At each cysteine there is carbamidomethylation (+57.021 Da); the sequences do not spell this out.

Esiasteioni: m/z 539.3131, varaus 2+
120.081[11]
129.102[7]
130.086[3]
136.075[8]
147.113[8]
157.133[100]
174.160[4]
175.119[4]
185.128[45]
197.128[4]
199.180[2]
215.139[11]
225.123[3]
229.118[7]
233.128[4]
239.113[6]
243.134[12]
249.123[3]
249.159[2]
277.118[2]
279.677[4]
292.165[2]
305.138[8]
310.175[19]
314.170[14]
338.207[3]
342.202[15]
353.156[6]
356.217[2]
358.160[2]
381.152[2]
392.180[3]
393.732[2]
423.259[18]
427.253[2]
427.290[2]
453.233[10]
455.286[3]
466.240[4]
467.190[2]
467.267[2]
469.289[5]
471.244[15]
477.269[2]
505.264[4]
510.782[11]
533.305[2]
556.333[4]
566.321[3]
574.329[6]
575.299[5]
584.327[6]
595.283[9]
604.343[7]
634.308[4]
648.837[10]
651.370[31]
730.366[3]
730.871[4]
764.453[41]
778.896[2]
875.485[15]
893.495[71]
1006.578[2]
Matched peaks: 147.11 y1 +K, 310.18 y2 +Y, 423.26 y3 +L, 651.37 y5 +ID, 764.45 y6 +L, 893.50 y7 +E, 1006.58 y8 +L, 185.13 b2 +AL, 314.17 b3 +E, 427.25 b4 +L, 129.10 y1-H2O, 130.09 y1-NH3, 292.17 y2-H2O, 875.49 y7-H2O, 157.13 a2, 215.14 internal LE-CO, 225.12 internal LE-H2O, 229.12 internal ID, 243.13 internal LE, 338.21 internal LEL-H2O, 342.20 internal LID, 356.22 internal LEL, 392.18 internal DLY, 455.29 internal LIDL, 471.24 internal ELID, 505.26 internal IDLY, 136.08 immonium Y
Sequence: ALELIDLYK
Conf.: almost certain, 99%
Mods: none
Mass error: -0.1 ppm
Matched intensity: 73%
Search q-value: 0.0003
Species: Candida albicans
Measured neutral mass: 1076.612 Da
Residues whose order the peaks leave open: I5-D6

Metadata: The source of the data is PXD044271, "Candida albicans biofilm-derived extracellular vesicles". Organism: Candida albicans. Sample details: strain: SC5314; material: biofilm-derived extracellular vesicles; medium: RPMI 1640 with HEPES; time: 48 h biofilm growth. Peptides were generated by digestion with trypsin. Instrument | Q Exactive HF.